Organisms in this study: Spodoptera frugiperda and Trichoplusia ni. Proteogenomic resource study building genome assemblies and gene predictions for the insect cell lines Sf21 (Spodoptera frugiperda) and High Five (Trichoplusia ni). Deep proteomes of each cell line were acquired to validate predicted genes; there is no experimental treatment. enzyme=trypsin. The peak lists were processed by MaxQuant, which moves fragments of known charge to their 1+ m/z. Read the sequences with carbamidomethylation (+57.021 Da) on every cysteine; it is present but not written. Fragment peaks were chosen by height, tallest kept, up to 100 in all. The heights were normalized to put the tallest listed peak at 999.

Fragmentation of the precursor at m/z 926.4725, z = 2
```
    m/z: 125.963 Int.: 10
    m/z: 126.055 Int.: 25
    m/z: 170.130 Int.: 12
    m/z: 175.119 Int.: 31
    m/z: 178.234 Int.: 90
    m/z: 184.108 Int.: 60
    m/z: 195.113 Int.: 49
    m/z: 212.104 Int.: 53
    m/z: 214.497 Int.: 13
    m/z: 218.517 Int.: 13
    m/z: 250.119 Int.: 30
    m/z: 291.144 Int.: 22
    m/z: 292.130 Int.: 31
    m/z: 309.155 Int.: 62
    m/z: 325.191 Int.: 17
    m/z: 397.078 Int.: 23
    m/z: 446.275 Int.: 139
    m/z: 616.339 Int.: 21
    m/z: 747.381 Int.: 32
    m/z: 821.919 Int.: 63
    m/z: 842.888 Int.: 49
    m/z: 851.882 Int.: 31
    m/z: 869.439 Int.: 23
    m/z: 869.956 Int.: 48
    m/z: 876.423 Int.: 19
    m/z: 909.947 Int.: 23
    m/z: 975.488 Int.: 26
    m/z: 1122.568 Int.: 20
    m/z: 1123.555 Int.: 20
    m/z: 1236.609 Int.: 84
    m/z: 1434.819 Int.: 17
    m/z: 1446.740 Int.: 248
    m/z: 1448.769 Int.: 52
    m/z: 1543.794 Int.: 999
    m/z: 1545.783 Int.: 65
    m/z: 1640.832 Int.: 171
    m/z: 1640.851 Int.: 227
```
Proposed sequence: NPPPPINFVEWDGLTR [0.99]
PTMs: none
Theoretical neutral mass: 1850.9315 Da
Error: -0.6 ppm
Matched intensity: 74%
Protein's organism: Trichoplusia ni
Order taken from the database: P5-I6, W11-D12, G13-T15
Fragment ions: 175.119: y1 | 184.108: a2 | 195.113: int PP | 212.104: b2 | 291.144: b3-H2O | 292.130: b3-NH3 | 309.155: b3 | 446.275: y4 | 616.339: b6 | 747.381: y6 | 869.439: y15^2 | 876.423: y7 | 975.488: y8 | 1122.568: y9 | 1236.609: y10 | 1446.740: y12 | 1543.794: y13 | 1640.851: y14